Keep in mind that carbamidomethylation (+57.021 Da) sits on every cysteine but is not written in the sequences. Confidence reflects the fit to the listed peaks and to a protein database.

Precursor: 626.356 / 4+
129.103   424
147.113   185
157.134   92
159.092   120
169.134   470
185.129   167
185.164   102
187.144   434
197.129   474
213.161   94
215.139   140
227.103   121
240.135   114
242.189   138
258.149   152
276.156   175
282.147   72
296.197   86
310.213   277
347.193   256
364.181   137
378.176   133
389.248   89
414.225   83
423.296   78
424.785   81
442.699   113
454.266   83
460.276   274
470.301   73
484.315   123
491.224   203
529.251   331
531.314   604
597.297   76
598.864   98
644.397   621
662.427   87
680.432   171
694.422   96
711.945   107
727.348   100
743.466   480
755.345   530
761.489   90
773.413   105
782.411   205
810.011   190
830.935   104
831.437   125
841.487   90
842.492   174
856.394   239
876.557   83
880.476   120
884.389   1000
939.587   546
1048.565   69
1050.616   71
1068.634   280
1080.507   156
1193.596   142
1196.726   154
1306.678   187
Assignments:
884.389,b7+
644.397,y6+
531.314,y5+
939.587,y9+
755.345,b6+
743.466,y7+
197.129,PV internal
169.134,PV-CO internal
129.103,y1-H2O+
529.251,b4+
1068.634,y10+
310.213,PVL internal
460.276,y4+
347.193,y3+
856.394,a7+
782.411,b13++
491.224,b8++
810.011,y15++
1306.678,b11+
147.113,y1+
276.156,y2+
680.432,PVLLKE internal
185.129,LA internal
1080.507,b9+
1196.726,y11+
1193.596,b10+
242.189,LK internal
378.176,b6++
831.437,b14++ M+1
484.315,LLKE internal
227.103,PE internal
159.092,immonium W
880.476,b15++
442.699,b7++
711.945,y13++
773.413,b13-H2O++
830.935,b14++
185.164,VL-CO internal
727.348,a6+
598.864,y11++
213.161,VL internal
157.134,LA-CO internal
761.489,y14++
296.197,PVV internal
414.225,b3+
454.266,KEPV internal
423.296,PVLL internal
597.297,b10++
470.301,y9++
1050.616,y10-H2O+
Suggested sequence: AWRDPEEPVLLKEPVVLALAEK [high]
Share of listed intensity explained: 86%
Cleavages seen: 18 of 21
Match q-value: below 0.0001
Protein: Aldo-keto reductase family 1 member A1 (AKR1A1, Q3ZCJ2)
Neutral mass: 2501.395 Da
Order taken from the database: A1-R3, P5-E6

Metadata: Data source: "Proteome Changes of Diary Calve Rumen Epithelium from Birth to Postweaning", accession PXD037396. The sample material stems from Bos taurus. Protease for the digest: trypsin. These are HCD spectra acquired on Q Exactive HF.